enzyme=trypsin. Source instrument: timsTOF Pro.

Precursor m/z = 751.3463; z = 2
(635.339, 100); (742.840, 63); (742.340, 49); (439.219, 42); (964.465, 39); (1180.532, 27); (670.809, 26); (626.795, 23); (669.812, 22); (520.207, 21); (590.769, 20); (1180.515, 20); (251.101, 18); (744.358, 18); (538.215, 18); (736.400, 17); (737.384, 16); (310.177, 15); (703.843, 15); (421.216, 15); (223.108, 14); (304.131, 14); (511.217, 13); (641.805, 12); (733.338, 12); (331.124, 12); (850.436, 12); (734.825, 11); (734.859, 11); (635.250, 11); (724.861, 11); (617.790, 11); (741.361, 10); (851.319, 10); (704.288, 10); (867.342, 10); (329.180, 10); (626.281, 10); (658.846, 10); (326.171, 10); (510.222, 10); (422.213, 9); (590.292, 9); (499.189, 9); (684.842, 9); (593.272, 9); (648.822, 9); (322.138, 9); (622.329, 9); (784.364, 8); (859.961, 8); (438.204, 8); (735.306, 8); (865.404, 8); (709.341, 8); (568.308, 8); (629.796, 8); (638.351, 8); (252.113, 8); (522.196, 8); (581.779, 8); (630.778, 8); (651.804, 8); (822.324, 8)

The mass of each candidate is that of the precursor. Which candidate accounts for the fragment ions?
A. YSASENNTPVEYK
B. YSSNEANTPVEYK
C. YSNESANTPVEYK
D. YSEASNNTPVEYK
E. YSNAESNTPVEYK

The peptide is YSASENNTPVEYK (A). Series b and y, matched ions: 13 for A, 8 for B, 8 for C, 10 for D and 8 for E.

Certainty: very high, 99%
Peak assignments: 310.177 = y2, 439.219 = y3, 635.339 = y5, 736.400 = y6, 850.436 = y7, 964.465 = y8, 1180.532 = y10, 590.769 = y10 2+, 669.812 = y12 2+, 251.101 = b2, 322.138 = b3, 538.215 = b5, 867.342 = b8, 421.216 = y3-H2O, 581.779 = y10-H2O 2+, 617.790 = y11-NH3 2+, 304.131 = b3-H2O, 520.207 = b5-H2O, 223.108 = a2, 510.222 = a5, 742.340 = parent-H2O 2+, 742.840 = parent-NH3 2+, 326.171 = internal-PVE, 331.124 = internal-SEN